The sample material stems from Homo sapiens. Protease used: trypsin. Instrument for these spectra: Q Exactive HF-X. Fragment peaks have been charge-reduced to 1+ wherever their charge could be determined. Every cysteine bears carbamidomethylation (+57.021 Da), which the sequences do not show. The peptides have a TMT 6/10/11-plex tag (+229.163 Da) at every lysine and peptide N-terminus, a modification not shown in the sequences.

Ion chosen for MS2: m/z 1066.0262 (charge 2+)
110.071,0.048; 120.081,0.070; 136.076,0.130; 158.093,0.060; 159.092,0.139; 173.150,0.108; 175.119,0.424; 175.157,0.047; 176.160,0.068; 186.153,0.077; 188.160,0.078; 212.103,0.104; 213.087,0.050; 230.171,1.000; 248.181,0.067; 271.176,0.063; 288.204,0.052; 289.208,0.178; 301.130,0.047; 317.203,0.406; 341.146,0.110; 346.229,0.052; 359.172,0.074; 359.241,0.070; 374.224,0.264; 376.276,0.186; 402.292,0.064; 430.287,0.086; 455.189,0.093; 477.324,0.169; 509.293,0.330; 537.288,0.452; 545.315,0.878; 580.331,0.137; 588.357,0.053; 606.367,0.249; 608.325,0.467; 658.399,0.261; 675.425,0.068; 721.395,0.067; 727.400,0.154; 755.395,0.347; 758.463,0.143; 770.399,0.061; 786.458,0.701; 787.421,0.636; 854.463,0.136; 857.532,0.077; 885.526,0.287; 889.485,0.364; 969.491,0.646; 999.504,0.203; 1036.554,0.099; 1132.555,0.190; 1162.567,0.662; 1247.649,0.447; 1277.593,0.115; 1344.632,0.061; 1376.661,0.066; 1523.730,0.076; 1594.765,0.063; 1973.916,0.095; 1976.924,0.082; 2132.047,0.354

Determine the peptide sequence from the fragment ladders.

The precursor appears at m/z 1066.0262 with charge 2+; its neutral mass is 2130.038 Da.

y series, C-terminal residue first, counted from water plus a proton (19.018):
y1 175.119: +156.101 = R
y2 288.204: +113.085 = L/I
y3 359.241: +71.037 = A
y4 545.315: +186.074 = W
y6 787.421: +242.106 = a gap that fits N + Q (order open)
y8 999.504: +212.083 = a gap that fits D + P (order open)
y9 1162.567: +163.063 = Y
y10 1277.593: +115.026 = D
y11 1376.661: +99.068 = V
y12 1523.730: +147.069 = F
y13 1594.765: +71.035 = A
Subtracting the last y ion from MH+: 536.28 = a gap that fits C(+57.02) + F, after taking off the terminal +229.16 (order open)

b series, N-terminal residue first, counted from a proton (1.007):
b1 317.203: +316.196 = S with the terminal +229.16
b2 374.224: +57.021 = G
b3 537.288: +163.064 = Y
b4 608.325: +71.037 = A
b5 755.395: +147.070 = F
b6 854.463: +99.068 = V
b7 969.491: +115.028 = D
b8 1132.555: +163.064 = Y
b10 1344.632: +212.077 = a gap that fits D + P (order open)

Sequence with mass gaps: SGYAFVDY[gap 212.077][gap 242.106]WALR. Each L may be isoleucine.

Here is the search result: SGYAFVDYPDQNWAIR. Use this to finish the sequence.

- PD: calculated 212.080, observed 212.077
- QN: calculated 242.102, observed 242.106
Peptide mass: 2130.037 Da (calculated).

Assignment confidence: 99%
Explained peaks:
- 120.081: Imm-F
- 136.076: Imm-Y
- 158.093: y1-NH3
- 159.092: Imm-W
- 175.119: y1
- 213.087: int(PD)
- 230.171: whole tag
- 271.176: y2-NH3
- 288.204: y2
- 289.208: a1
- 301.130: int(NW)
- 317.203: b1
- 341.146: int(PDQ)
- 346.229: a2
- 359.241: y3
- 374.224: b2
- 455.189: int(PDQN)
- 509.293: a3
- 537.288: b3
- 545.315: y4
- 580.331: a4
- 608.325: b4
- 727.400: a5
- 755.395: b5
- 770.399: y6-NH3
- 787.421: y6
- 854.463: b6
- 969.491: b7
- 999.504: y8
- 1132.555: b8
- 1162.567: y9
- 1277.593: y10
- 1344.632: b10
- 1376.661: y11
- 1523.730: y12
- 1594.765: y13